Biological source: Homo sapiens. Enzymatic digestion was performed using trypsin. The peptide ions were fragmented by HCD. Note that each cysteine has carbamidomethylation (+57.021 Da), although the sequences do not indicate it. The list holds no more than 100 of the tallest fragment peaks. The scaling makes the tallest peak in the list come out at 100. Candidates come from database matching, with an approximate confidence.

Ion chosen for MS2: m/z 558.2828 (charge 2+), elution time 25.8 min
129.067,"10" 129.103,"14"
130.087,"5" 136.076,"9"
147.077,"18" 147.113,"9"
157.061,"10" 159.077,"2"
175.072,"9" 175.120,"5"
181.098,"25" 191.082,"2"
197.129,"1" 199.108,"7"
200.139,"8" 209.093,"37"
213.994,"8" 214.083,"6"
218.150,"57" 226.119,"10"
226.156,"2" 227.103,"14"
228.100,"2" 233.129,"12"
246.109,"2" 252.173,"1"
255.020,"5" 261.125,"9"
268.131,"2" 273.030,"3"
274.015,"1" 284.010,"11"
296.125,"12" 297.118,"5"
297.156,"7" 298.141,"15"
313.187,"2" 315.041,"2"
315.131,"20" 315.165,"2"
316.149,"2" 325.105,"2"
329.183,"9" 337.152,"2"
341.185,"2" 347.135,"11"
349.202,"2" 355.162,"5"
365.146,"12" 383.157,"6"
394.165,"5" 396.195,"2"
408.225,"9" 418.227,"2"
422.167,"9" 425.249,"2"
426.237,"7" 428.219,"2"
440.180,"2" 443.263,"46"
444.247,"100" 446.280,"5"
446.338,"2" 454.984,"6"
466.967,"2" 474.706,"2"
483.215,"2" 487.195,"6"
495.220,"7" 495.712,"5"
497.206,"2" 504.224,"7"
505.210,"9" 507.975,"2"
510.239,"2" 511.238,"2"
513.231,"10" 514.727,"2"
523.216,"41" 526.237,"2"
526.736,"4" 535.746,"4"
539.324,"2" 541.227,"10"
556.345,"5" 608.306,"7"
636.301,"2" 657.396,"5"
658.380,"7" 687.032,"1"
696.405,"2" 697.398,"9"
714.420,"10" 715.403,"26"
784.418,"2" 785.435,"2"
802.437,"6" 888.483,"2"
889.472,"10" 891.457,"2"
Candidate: EPSSGTIPQ[+0.9840]AK [high, 99%]
Modifications: deamidation on Q9
Precursor mass error: +0.4 ppm
From protein: Tumor necrosis factor receptor superfamily member 8 (TNFRSF8, P28908)
Precursor neutral mass: 1114.551 Da
Residues whose order the peaks leave open: E1-P2, T6-I7, P8-Q9
Fragment matches:
  444.25 y4
  218.15 y2
  209.09 b2-18
  715.40 y7
  298.14 internal PQ[+0.9840]A
  129.10 y1-18
  227.10 b2
  296.13 b3-18
  541.23 b6-18
  889.47 y9
  329.18 y3-18
  147.11 y1
  200.14 y2-18
  426.24 y4-18
  658.38 y6
  199.11 a2
  383.16 b4-18
  802.44 y8
  130.09 y1-17
  228.10 internal SGT-18
  349.20 y7-18^2
  440.18 b5-18
  246.11 internal SGT
  784.42 y8-18